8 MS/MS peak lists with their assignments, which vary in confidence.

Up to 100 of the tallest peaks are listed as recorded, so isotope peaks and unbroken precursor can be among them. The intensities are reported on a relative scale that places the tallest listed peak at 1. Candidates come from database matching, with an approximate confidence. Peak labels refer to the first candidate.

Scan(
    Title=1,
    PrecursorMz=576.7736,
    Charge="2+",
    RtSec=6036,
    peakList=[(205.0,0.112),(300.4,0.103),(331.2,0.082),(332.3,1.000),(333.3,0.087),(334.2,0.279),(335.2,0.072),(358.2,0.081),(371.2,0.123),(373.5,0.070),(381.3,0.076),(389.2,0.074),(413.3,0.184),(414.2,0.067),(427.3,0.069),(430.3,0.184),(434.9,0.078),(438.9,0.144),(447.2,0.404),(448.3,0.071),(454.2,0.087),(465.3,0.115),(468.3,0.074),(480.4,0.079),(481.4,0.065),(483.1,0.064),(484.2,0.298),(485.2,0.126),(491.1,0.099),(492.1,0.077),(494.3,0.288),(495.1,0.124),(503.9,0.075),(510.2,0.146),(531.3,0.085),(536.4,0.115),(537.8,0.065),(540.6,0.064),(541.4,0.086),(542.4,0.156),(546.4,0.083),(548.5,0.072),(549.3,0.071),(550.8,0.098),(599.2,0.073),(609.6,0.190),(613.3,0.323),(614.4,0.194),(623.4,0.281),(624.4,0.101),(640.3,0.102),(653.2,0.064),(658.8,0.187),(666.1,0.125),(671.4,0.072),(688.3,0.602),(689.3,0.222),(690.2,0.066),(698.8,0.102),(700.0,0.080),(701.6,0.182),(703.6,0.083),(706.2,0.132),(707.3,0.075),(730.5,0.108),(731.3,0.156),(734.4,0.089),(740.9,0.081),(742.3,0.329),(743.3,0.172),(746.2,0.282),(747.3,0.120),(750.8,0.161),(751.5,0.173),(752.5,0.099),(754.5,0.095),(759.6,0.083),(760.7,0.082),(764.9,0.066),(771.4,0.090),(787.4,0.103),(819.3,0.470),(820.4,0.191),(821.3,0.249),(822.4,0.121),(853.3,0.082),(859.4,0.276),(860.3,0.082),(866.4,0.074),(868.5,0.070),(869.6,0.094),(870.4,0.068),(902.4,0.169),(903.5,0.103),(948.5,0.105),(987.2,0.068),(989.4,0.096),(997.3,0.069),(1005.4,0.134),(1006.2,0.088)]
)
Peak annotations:
205.0  b2+
332.3  y2+
334.2  b3+
447.2  y3+
448.3  y3+ isotope
671.4  y5-NH3+
688.3  y5+
819.3  y6+
820.4  y6+ isotope
821.3  b7+
822.4  b7+ isotope
948.5  y7+
1005.4  y8+
1006.2  y8+ isotope
Hits: {"FGEMQLDFR(+10.01)": 0.99}

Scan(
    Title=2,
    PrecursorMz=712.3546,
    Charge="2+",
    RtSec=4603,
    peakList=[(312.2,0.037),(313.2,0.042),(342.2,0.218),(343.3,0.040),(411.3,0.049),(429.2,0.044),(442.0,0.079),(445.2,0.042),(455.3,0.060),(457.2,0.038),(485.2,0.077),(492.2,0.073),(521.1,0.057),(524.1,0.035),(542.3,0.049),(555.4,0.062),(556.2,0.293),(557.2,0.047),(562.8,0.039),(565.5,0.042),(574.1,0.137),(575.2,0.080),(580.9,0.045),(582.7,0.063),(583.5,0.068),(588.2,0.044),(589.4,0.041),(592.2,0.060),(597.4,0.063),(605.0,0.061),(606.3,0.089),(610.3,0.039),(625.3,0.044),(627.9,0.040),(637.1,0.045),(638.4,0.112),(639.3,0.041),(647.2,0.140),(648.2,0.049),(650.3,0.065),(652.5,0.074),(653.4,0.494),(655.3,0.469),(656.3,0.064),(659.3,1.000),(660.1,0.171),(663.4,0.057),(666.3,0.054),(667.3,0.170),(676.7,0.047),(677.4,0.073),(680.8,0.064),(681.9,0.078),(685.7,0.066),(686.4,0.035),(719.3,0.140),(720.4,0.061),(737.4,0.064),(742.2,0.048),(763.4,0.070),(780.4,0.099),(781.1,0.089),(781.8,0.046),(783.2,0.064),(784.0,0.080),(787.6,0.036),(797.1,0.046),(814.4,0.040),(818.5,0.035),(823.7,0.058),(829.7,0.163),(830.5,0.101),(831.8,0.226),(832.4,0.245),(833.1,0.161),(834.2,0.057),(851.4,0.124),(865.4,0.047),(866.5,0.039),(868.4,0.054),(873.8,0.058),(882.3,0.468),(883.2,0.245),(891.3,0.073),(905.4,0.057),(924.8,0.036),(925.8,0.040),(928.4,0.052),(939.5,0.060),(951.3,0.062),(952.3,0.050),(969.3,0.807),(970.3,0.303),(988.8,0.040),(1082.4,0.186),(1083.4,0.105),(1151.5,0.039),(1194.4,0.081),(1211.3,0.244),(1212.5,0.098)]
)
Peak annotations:
342.2  b3+
442.0  y3+
455.3  b4+
524.1  b5-H2O+
542.3  b5+
556.2  y4+
557.2  y4+ isotope
606.3  y9++
719.3  y5+
720.4  y5+ isotope
868.4  b7+
882.3  y6+
883.2  y6+ isotope
951.3  y7-H2O+
969.3  y7+
970.3  y7+ isotope
1082.4  y8+
1083.4  y8+ isotope
1194.4  y9-NH3+
1211.3  y9+
1212.5  y9+ isotope
Hits: {"IVEISYYNM(+15.99)NR(+6.02)": 0.99}

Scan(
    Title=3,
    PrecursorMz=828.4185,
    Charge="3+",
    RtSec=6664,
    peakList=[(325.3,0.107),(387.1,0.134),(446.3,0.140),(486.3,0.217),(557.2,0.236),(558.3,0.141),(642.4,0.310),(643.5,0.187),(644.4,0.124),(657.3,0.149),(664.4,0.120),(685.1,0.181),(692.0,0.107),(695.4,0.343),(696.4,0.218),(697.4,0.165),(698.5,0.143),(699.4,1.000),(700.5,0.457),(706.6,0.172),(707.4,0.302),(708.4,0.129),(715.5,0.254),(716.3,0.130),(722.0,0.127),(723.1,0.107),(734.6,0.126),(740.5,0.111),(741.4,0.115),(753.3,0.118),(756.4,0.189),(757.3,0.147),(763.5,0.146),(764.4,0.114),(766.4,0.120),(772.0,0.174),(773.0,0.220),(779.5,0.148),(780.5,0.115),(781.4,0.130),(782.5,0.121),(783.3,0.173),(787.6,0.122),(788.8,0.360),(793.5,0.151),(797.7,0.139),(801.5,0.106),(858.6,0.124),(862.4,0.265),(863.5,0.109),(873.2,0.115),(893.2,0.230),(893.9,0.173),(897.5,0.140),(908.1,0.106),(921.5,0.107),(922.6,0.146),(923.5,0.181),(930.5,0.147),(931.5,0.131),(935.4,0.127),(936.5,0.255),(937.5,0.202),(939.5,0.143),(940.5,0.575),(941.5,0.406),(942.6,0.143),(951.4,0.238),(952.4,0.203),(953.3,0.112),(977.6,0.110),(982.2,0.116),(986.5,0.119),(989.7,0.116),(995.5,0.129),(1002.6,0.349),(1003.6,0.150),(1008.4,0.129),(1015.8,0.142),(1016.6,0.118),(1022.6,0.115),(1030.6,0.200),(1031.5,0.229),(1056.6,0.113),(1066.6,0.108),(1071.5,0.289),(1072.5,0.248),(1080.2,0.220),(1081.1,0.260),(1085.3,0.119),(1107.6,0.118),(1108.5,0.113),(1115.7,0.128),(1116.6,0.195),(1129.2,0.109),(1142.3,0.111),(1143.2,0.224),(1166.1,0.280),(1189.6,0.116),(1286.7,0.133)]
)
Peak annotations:
325.3  y3+
642.4  y6+ or b12++
699.4  y7+
700.5  y7+ isotope
781.4  b7+
921.5  b17++
923.5  y9-NH3+ or a9+
940.5  y9+
941.5  y9+ isotope
951.4  b9+
989.7  y18++
1008.4  b10+
1030.6  b19++
1071.5  y10+
1072.5  y10+ isotope
1080.2  b20++
1115.7  b21++
1143.2  y21++
Hits: {"VVGIHM(+15.99)QGLGC(+57.02)DEMLQGFAVAVK(+8.01)": 0.98}

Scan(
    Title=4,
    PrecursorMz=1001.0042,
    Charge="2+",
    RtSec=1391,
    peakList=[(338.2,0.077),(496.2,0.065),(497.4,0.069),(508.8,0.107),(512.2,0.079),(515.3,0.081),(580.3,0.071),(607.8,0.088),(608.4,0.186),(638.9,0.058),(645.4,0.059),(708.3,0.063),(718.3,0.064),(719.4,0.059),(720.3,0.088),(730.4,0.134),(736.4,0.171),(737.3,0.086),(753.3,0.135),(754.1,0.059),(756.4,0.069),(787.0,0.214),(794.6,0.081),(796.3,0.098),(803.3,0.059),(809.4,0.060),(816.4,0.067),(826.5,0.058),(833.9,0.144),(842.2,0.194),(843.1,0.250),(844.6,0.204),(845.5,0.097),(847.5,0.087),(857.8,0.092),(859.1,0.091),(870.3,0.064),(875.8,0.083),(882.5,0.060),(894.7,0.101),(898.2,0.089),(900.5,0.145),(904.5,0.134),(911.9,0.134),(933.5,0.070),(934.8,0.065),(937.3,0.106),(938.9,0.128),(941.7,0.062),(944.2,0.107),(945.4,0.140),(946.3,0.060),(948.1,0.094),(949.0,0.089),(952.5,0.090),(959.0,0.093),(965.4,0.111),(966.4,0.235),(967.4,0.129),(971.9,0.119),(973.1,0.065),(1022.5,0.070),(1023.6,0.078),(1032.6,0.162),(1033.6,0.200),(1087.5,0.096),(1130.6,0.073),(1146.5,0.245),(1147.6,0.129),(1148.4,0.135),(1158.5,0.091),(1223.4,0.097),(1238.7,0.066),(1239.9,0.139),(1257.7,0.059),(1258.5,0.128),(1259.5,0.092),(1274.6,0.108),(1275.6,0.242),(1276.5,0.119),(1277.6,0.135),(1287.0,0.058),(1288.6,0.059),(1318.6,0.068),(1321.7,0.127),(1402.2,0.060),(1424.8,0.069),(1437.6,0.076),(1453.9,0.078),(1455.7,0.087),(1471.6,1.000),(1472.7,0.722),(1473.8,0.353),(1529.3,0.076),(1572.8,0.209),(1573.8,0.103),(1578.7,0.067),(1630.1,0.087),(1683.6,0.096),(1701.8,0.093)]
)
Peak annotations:
497.4  y4-H2O+
512.2  b5-H2O+
515.3  y4+
708.3  b7-H2O+
730.4  y6+
736.4  y13++
787.0  y14++
826.5  y7-H2O+
844.6  y7+
845.5  y7+ isotope
900.5  y16++
944.2  y17++
945.4  y8+
946.3  y8+ isotope
952.5  b9-NH3+
1032.6  y9+
1146.5  y10+
1147.6  y10+ isotope
1257.7  y11-H2O+
1258.5  y11-NH3+
1259.5  y11-NH3+ isotope
1275.6  y11+
1276.5  y11+ isotope
1453.9  y13-H2O+
1471.6  y13+
1472.7  y13+ isotope
1572.8  y14+
1573.8  y14+ isotope
Hits: {"NSVQTPVENSTNSQHQVK(+4.03)": 0.99}

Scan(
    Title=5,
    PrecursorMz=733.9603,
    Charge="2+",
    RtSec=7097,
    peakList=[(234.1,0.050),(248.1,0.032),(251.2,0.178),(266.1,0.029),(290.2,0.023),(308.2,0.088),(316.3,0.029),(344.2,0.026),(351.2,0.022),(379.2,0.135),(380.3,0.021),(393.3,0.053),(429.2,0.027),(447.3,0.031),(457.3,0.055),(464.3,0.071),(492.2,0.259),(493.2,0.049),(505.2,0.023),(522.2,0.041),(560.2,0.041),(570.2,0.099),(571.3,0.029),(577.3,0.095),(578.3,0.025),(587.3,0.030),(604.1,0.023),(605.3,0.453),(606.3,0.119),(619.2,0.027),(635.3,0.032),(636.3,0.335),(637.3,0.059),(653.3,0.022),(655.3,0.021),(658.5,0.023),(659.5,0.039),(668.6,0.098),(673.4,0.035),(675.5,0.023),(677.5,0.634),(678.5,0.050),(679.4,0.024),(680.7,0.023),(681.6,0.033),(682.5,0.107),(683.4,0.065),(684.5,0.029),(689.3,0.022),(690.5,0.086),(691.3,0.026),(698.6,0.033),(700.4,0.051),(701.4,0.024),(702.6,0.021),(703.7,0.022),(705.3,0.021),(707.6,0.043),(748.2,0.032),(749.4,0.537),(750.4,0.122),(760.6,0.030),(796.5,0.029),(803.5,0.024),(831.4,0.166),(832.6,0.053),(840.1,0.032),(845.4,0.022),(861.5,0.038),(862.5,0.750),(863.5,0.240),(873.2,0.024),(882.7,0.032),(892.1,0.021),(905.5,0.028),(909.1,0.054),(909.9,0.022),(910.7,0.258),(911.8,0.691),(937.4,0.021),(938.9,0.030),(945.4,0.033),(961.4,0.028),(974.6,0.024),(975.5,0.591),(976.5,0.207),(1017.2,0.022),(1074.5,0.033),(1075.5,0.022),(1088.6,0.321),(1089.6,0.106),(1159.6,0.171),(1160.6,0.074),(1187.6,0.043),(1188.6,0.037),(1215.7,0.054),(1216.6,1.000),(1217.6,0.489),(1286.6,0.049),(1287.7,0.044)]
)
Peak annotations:
251.2  b2+
290.2  b3-H2O+
308.2  b3+
351.2  a4+
379.2  b4+
380.3  b4+ isotope
393.3  y3+
492.2  b5+
493.2  b5+ isotope
505.2  y4-NH3+
522.2  y4+
577.3  a6+
587.3  b6-H2O+
605.3  b6+
606.3  b6+ isotope
619.2  y5-NH3+
636.3  y5+
637.3  y5+ isotope
668.6  y12-H2O++
677.5  y12++
690.5  a7+
700.4  b7-H2O+
701.4  b7-H2O+ isotope
749.4  y6+
750.4  y6+ isotope
803.5  a8+
831.4  b8+
832.6  b8+ isotope
845.4  y7-NH3+
862.5  y7+
863.5  y7+ isotope
945.4  b9+
975.5  y8+
976.5  y8+ isotope
1074.5  b10+
1075.5  b10+ isotope
1088.6  y9+
1089.6  y9+ isotope
1159.6  y10+
1160.6  y10+ isotope
1187.6  b11+
1188.6  b11+ isotope
1216.6  y11+
1217.6  y11+ isotope
Hits: {"IHGALLILNELVR(+6.02)": 0.99}

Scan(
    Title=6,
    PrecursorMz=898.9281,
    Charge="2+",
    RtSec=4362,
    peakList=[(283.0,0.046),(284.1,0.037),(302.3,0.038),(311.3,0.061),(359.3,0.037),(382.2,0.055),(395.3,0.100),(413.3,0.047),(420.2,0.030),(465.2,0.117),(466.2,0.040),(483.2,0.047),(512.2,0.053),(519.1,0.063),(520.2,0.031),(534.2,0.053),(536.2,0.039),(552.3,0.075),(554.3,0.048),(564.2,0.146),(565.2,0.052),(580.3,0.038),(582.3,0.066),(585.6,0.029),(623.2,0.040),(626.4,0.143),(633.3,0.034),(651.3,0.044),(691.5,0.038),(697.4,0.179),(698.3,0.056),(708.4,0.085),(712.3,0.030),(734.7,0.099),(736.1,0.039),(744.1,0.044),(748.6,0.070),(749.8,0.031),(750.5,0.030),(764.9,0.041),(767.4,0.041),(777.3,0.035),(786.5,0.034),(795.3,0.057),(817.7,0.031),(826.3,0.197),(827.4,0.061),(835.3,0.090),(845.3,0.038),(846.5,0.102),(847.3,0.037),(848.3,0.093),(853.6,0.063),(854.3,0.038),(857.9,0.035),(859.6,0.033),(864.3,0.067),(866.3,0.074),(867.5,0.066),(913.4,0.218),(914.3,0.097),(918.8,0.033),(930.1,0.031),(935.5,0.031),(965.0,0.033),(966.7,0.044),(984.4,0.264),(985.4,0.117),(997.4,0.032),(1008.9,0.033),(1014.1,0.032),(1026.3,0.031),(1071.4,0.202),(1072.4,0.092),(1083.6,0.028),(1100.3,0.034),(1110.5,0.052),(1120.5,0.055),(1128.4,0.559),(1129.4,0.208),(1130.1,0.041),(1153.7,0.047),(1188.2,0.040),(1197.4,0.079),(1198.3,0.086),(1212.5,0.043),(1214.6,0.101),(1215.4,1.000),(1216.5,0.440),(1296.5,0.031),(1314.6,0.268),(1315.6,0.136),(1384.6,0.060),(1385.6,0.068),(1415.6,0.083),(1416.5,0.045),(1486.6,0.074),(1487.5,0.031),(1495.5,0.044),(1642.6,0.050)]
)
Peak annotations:
283.0  a2+
284.1  y2+
382.2  b3+
413.3  y3+
465.2  b4-H2O+
466.2  b4-H2O+ isotope
483.2  b4+
512.2  y4+
536.2  y10++
554.3  a5+
564.2  b5-H2O+
565.2  b5-H2O+ isotope
582.3  b5+
626.4  y5+
651.3  b6-H2O+
697.4  y6+
708.4  y14++ or b7-H2O+
795.3  b8-H2O+
826.3  y7+
827.4  y7+ isotope
866.3  b9-H2O+
913.4  y8+
914.3  y8+ isotope
984.4  y9+
985.4  y9+ isotope
1071.4  y10+
1072.4  y10+ isotope
1100.3  b11+
1110.5  y11-H2O+
1128.4  y11+
1129.4  y11+ isotope
1197.4  y12-H2O+
1215.4  y12+
1216.5  y12+ isotope
1296.5  y13-H2O+
1314.6  y13+
1315.6  y13+ isotope
1384.6  b14+
1415.6  y14+
1416.5  y14+ isotope
1486.6  y15+
1487.5  y15+ isotope
1495.5  b15-H2O+
1642.6  b16+
Hits: {"YFATVSGSASEANVEEK(+8.01)": 0.99}

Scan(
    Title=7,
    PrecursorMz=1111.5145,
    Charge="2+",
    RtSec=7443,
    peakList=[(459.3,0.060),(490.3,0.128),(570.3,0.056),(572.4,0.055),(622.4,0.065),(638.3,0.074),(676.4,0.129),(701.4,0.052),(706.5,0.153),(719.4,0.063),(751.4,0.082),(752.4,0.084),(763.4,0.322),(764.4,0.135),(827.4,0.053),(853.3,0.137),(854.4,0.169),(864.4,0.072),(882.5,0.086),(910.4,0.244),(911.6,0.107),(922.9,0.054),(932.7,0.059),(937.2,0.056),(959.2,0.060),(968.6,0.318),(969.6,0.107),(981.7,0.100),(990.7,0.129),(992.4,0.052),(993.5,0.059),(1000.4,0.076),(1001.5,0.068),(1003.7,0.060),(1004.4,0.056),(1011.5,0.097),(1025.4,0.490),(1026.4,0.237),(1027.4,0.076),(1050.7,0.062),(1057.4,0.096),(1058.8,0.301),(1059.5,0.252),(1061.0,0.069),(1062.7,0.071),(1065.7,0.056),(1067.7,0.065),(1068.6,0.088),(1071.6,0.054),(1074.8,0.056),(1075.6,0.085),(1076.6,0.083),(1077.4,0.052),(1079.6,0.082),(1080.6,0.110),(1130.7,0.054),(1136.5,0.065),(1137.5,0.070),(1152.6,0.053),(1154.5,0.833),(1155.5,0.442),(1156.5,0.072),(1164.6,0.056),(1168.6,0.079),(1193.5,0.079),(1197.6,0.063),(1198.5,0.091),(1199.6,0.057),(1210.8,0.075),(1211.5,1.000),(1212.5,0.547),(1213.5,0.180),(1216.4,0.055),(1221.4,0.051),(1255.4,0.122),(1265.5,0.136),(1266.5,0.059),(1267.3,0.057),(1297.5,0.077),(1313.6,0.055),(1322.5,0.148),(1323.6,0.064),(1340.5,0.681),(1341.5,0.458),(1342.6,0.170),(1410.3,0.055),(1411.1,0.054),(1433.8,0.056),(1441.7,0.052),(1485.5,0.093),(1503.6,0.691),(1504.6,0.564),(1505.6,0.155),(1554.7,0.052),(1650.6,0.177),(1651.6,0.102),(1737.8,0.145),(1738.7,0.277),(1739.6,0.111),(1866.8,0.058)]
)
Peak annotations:
490.3  y4+
572.4  b5+
676.4  y5+
701.4  b6-H2O+
719.4  b6+
752.4  y12++
763.4  y6+
764.4  y6+ isotope
854.4  a7+
864.4  b7-H2O+
882.5  b7+
910.4  y7+
911.6  y7+ isotope
990.7  y16++
993.5  b8-H2O+
1011.5  b8+
1025.4  y8+
1026.4  y8+ isotope
1068.6  b9+
1136.5  y9-H2O+
1137.5  y9-NH3+
1154.5  y9+
1155.5  y9+ isotope
1193.5  y10-H2O+
1197.6  b10+
1211.5  y10+
1212.5  y10+ isotope
1322.5  y11-H2O+
1323.6  y11-H2O+ isotope
1340.5  y11+
1341.5  y11+ isotope
1503.6  y12+
1504.6  y12+ isotope
1650.6  y13+
1651.6  y13+ isotope
1737.8  y14+
1866.8  y15+
Hits: {"IEIESFYEGEDFSE(+57.02)TLTR": 0.75}

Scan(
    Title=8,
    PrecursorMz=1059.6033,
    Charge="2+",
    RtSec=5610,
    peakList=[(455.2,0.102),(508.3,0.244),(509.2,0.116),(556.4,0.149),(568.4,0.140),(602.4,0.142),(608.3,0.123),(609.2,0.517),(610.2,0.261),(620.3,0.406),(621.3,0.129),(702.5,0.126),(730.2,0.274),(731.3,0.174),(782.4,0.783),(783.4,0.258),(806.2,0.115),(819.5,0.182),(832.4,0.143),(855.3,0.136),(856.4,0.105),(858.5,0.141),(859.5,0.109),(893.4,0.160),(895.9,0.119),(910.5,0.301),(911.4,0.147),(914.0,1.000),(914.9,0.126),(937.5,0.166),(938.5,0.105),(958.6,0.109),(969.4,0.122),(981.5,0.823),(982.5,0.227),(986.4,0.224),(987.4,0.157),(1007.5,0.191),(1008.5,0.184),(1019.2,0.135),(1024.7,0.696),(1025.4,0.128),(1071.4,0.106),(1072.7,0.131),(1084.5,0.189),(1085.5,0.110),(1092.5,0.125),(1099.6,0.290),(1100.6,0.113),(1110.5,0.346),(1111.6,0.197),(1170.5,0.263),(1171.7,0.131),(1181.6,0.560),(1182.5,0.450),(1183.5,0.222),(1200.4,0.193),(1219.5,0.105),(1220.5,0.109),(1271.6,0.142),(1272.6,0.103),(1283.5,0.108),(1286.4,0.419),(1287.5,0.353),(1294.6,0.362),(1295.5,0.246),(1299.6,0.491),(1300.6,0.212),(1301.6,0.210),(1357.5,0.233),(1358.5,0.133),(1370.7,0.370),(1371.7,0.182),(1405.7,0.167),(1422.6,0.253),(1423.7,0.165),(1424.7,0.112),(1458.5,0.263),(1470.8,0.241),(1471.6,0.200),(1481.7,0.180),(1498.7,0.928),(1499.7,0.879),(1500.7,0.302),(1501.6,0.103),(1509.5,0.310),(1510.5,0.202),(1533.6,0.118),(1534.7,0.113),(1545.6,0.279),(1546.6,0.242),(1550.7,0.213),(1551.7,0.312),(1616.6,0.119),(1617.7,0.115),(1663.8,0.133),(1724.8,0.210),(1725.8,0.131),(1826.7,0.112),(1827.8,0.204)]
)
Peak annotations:
620.3  y6+
621.3  y6+ isotope
730.2  b7+ or y7-H2O+
858.5  b8+
969.4  b9-NH3+
986.4  b9+
987.4  b9+ isotope
1099.6  b10+
1100.6  b10+ isotope
1170.5  b11+
1171.7  b11+ isotope
1271.6  a12+
1299.6  b12+
1300.6  b12+ isotope
1370.7  b13+
1371.7  b13+ isotope
1481.7  b14-NH3+
1498.7  b14+
1499.7  b14+ isotope
1724.8  b16+
1725.8  b16+ isotope
Hits: {"R(+6.02)ALQAAIQQLAEAQPEATAK(+4.03)": 0.99}

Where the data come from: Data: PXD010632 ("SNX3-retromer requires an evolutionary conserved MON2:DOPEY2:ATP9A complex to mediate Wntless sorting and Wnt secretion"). The biological material was derived from Homo sapiens. The enzyme used for digestion was trypsin. Run on LTQ Orbitrap Velos, fragmented with CID. Fragment m/z values are accurate only to about 0.5.